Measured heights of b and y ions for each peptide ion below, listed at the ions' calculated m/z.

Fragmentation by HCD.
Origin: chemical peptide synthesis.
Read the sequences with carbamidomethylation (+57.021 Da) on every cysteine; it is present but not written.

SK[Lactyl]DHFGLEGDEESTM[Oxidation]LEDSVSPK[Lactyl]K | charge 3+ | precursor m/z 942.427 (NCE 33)
BEGIN PEAKS
picco 444.282 int. 100 y3+
picco 531.314 int. 62 y4+
picco 961.484 int. 41 y8+
picco 1074.568 int. 35 y9+
picco 832.441 int. 31 y7+
picco 1158.506 int. 27 b10+
picco 986.458 int. 24 b8+
picco 1287.549 int. 21 b11+
picco 857.415 int. 21 b7+
picco 1416.591 int. 20 b12+
picco 347.229 int. 17 y2+
picco 717.414 int. 16 y6+
picco 687.310 int. 16 b5+
picco 540.241 int. 12 b4+
picco 744.331 int. 12 b6+
picco 147.113 int. 12 y1+
picco 579.757 int. 12 b10++
picco 1043.479 int. 10 b9+
picco 1221.603 int. 9 y10+
picco 522.243 int. 9 b9++
picco 644.278 int. 9 b11++
picco 1409.683 int. 8 y12+
picco 708.799 int. 8 b12++
picco 1322.651 int. 7 y11+
END PEAKS

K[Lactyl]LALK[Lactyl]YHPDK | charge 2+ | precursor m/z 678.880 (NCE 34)
BEGIN PEAKS
picco 1043.552 int. 100 y8+
picco 385.245 int. 65 b3+
picco 359.193 int. 48 y3+
picco 314.207 int. 32 b2+
picco 972.515 int. 31 y7+
picco 859.431 int. 27 y6+
picco 1156.636 int. 23 y9+
picco 496.251 int. 18 y4+
picco 659.315 int. 17 y5+
picco 147.113 int. 15 y1+
picco 262.140 int. 8 y2+
picco 548.313 int. 7 b8++
picco 498.329 int. 5 b4+
picco 998.567 int. 5 b7+
picco 522.280 int. 3 y8++
picco 698.445 int. 2 b5+
picco 861.508 int. 2 b6+
picco 486.761 int. 2 y7++
picco 578.822 int. 1 y9++
picco 1210.647 int. 1 b9+
END PEAKS

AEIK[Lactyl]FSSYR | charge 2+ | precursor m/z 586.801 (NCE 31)
BEGIN PEAKS
picco 659.315 int. 100 y5+
picco 859.431 int. 71 y6+
picco 201.087 int. 63 b2+
picco 972.515 int. 45 y7+
picco 512.246 int. 39 y4+
picco 425.214 int. 15 y3+
picco 175.119 int. 14 y1+
picco 486.761 int. 12 y7++
picco 430.219 int. 9 y6++
picco 338.182 int. 7 y2+
picco 314.171 int. 5 b3+
picco 514.287 int. 4 b4+
picco 1101.557 int. 1 y8+
picco 551.282 int. 1 y8++
picco 330.161 int. 1 y5++
picco 835.420 int. 1 b7+
END PEAKS

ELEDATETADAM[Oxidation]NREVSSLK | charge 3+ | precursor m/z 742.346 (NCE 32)
BEGIN PEAKS
picco 834.399 int. 100 y15++
picco 927.431 int. 87 y17++
picco 991.952 int. 56 y18++
picco 783.875 int. 53 y14++
picco 243.134 int. 48 b2+
picco 869.917 int. 47 y16++
picco 147.113 int. 38 y1+
picco 668.830 int. 31 y12++
picco 719.354 int. 28 y13++
picco 575.798 int. 21 y10++
picco 434.261 int. 16 y4+
picco 533.329 int. 15 y5+
picco 372.177 int. 13 b3+
picco 260.197 int. 10 y2+
picco 932.516 int. 10 y8+
picco 1150.589 int. 8 y10+
picco 662.372 int. 7 y6+
picco 347.229 int. 5 y3+
picco 487.203 int. 4 b4+
picco 818.473 int. 3 y7+
picco 633.311 int. 3 y11++
picco 558.241 int. 2 b5+
END PEAKS

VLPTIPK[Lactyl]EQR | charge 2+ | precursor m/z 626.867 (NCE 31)
BEGIN PEAKS
picco 729.389 int. 100 y5+
picco 520.790 int. 43 y8++
picco 1040.573 int. 40 y8+
picco 842.473 int. 17 y6+
picco 365.198 int. 16 y5++
picco 213.160 int. 13 b2+
picco 943.521 int. 12 y7+
picco 175.119 int. 10 y1+
picco 421.740 int. 8 y6++
picco 303.178 int. 6 y2+
picco 632.336 int. 3 y4+
picco 411.260 int. 3 b4+
picco 432.220 int. 1 y3+
picco 577.332 int. 1 y9++
picco 310.213 int. 1 b3+
picco 524.344 int. 1 b5+
END PEAKS